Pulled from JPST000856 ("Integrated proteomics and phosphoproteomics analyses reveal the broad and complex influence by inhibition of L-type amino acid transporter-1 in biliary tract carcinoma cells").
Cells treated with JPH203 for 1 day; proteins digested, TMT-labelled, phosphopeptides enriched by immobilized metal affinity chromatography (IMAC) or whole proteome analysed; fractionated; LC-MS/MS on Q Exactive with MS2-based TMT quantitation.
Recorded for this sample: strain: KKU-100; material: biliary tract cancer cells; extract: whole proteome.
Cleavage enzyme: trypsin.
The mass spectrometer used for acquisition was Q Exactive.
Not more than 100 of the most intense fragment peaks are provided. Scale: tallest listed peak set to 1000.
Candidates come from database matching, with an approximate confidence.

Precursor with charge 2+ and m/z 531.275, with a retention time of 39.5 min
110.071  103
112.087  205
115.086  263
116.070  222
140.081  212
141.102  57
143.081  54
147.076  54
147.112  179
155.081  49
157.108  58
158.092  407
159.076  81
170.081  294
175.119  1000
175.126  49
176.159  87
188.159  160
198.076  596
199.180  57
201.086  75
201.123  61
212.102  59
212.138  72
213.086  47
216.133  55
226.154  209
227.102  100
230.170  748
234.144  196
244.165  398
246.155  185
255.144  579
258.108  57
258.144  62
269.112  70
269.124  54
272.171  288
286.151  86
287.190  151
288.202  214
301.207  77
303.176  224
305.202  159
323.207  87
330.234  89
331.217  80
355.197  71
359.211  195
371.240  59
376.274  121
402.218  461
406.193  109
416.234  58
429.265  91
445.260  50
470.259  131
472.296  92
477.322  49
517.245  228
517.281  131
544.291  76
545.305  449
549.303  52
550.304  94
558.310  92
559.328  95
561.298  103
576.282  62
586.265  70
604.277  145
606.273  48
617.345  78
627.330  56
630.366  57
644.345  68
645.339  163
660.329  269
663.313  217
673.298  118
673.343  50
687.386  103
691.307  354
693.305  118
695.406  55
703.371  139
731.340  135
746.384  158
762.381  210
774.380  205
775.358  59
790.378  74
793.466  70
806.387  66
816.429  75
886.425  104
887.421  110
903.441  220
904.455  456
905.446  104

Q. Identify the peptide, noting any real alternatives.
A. {"(tmt)-GN(deam)DSSVPR": 0.99}

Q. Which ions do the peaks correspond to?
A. 112.087 Imm-R-NH3, 157.108 y1-H2O, 158.092 y1-NH3, 175.119 y1, 230.170 intact tag, 255.144 y2-NH3, 272.171 y2, 287.190 b1, 371.240 y3, 402.218 b2, 517.245 b3, 545.305 y5, 576.282 a4, 586.265 b4-H2O, 604.277 b4, 660.329 y6, 663.313 a5, 673.298 b5-H2O, 691.307 b5, 762.381 a6, 775.358 y7, 790.378 b6, 887.421 b7

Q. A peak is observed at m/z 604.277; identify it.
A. The peak at m/z 604.277 is assigned to b4, which represents the first 4 residues (GNDS), charge 1+.

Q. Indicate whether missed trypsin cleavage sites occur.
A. Zero.

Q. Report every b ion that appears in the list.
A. b1, b2, b3, b4, b5, b6 and b7.

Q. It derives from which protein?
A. Sec1 family domain-containing protein 1 (SCFD1, Q8WVM8), residues 576 to 583.